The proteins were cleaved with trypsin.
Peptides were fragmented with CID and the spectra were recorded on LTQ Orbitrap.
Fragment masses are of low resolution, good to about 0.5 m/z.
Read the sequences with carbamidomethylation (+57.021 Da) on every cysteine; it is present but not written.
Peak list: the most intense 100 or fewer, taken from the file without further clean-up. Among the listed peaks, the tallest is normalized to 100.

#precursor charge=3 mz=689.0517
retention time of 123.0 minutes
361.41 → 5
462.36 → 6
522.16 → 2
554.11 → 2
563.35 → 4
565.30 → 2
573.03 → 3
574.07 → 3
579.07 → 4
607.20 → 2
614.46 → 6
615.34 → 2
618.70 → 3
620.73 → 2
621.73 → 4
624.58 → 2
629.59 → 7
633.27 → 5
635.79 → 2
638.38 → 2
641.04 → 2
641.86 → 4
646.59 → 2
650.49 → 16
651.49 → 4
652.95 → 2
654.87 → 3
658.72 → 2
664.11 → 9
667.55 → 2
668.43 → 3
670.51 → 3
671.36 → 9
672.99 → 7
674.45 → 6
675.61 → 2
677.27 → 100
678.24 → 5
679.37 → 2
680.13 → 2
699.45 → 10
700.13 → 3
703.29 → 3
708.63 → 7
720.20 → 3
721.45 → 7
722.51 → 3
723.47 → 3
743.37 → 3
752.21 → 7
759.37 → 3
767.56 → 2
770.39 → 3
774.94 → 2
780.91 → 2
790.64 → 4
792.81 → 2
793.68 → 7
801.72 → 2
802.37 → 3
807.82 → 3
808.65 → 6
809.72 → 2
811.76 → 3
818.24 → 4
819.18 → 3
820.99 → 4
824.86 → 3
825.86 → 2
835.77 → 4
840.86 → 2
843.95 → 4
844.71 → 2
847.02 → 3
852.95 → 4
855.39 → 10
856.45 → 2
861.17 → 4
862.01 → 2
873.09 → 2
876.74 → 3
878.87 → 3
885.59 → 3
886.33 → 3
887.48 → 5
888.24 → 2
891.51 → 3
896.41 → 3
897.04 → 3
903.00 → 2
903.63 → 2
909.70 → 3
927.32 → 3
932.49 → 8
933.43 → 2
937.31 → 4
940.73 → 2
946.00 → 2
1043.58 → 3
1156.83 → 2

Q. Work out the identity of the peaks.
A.
mz,ion
462.36,y4
563.35,y5
650.49,y6
721.45,y7
909.70,y9
1156.83,b10
664.11,b12-H2O++
699.45,b13-H2O++
651.49,y6 13C
722.51,y7 13C

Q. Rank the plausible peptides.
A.
- VLAFLRDVEITSASTTSVR (confidence 99%)

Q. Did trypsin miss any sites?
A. n = 1; after R6.

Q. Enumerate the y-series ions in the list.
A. y4, y5, y6, y7 and y9.

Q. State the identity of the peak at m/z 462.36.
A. That's y4 at m/z 462.36, in other words the last 4 residues (TSVR), charge 1+.

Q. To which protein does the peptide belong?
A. Tyrosinase (GGE66_006743, A0A7W7E3W6, Rhizobium leguminosarum), residues 395 to 413.